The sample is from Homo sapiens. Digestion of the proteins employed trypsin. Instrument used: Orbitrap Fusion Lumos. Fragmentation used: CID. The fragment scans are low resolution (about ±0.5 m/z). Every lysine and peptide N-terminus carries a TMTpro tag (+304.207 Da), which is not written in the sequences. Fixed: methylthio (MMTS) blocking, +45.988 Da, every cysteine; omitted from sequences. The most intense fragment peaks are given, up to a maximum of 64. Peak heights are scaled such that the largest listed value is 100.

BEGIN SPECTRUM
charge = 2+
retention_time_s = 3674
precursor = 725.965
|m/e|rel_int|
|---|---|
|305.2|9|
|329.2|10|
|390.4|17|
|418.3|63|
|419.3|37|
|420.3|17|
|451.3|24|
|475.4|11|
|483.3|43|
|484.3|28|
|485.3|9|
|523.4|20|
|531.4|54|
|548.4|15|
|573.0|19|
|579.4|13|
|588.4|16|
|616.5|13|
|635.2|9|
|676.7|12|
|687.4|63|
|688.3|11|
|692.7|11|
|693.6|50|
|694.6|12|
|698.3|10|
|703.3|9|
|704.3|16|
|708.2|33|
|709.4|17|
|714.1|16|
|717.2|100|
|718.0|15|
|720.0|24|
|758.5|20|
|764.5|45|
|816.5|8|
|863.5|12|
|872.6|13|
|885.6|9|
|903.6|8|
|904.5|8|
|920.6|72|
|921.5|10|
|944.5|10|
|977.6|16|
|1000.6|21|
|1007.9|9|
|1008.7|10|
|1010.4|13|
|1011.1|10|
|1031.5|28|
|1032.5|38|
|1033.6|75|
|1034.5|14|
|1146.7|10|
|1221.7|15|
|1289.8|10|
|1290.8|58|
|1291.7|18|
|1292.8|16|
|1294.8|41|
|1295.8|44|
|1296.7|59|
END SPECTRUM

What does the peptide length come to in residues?
Peptide length = 8 residues.

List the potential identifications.
LIGVANQK (99%)

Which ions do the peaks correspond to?
717.2  prec-18^2
1033.6  y7
920.6  y6
687.4  b4
418.3  b1
531.4  b2
693.6  y3
764.5  y4
451.3  y1
1000.6  b7
758.5  b5
390.4  a1
588.4  b3
1034.5  y7 iso1
579.4  y2
872.6  b6
694.6  y3 iso1
863.5  y5
688.3  b4 iso1
921.5  y6 iso1

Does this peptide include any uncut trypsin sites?
Missed sites: 0.

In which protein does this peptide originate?
HEAT repeat-containing protein 1 (HEATR1, Q9H583), residues 656 to 663.

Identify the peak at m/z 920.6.
m/z 920.6 corresponds to y6, i.e. the last 6 residues (GVANQK), charge 1+.